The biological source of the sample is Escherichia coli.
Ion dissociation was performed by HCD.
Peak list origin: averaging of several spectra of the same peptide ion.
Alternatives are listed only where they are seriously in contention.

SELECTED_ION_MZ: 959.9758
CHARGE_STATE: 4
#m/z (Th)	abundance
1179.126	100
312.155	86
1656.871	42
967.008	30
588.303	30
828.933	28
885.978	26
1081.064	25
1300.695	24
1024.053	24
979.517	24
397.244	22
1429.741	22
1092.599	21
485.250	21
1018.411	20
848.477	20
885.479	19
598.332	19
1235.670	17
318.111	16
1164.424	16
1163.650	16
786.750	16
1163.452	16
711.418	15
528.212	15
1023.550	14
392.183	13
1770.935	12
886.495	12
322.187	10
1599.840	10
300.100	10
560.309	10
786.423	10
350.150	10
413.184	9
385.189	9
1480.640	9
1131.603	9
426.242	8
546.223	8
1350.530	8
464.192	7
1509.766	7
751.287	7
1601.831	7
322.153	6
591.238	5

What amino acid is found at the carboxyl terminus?
R = arginine.

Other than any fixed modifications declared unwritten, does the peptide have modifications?
No modifications to list.

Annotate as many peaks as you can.
y2 = 322.187; y3 = 485.250; y4 = 598.332; y5 = 711.418; y6 = 848.477; y7 = 979.517; y8 = 1092.599; y10 = 1300.695; y11 = 1429.741; y13 = 1599.840; y14 = 1656.871; y14 2+ = 828.933; y15 2+ = 885.479; y16 2+ = 967.008; y17 2+ = 1023.550; y18 2+ = 1081.064; y20 2+ = 1179.126; y20 3+ = 786.423; y21 2+ = 1235.670; b3 = 318.111; b5 = 546.223; b10 = 1018.411; b13 = 1480.640; b3-H2O = 300.100; b4-H2O = 413.184; b5-H2O = 528.212; b12-NH3 = 1350.530; internal-PVD = 312.155; internal-YW-CO = 322.153; internal-YW = 350.150; internal-DIY = 392.183; internal-NYW = 464.192; internal-PVDIY = 588.303; y20 3+ isotope = 786.750; y15 2+ isotope = 885.978; y17 2+ isotope = 1024.053

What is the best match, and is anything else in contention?
EGMLDSEAANYWLPVDIYIGGIEHAIMHLLYFR, probability 0.99

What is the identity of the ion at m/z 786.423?
Assignment for m/z 786.423: y20 3+, i.e. the last 20 residues (PVDIYIGGIEHAIMHLLYFR), charge 3+.

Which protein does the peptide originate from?
Leucine--tRNA ligase (leuS, P07813), residues 510 to 542.